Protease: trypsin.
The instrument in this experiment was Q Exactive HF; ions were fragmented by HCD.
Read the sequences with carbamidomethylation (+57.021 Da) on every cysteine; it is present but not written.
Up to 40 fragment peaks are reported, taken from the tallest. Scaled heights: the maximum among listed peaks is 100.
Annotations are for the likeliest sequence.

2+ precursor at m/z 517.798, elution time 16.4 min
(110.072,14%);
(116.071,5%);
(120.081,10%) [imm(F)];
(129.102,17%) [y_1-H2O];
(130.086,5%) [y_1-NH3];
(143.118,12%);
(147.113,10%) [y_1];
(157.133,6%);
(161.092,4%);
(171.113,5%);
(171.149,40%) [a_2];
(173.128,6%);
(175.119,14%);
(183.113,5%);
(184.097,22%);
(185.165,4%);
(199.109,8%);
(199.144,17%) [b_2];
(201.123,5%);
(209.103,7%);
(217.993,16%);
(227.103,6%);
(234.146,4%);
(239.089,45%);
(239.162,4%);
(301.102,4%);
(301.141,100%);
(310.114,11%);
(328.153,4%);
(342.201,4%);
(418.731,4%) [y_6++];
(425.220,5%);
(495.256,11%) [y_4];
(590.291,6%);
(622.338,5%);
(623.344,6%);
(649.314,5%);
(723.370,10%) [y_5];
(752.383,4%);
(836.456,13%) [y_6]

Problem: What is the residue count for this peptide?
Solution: Residue count: 8.

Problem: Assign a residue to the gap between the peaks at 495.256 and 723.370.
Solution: The gap equals 228.114 and corresponds to lysine (K) with succinylation, which has a residue mass of 228.111.

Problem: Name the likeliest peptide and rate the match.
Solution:
* VVIK[+100.0160]SNFK	0.90

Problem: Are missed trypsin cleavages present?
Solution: None were missed.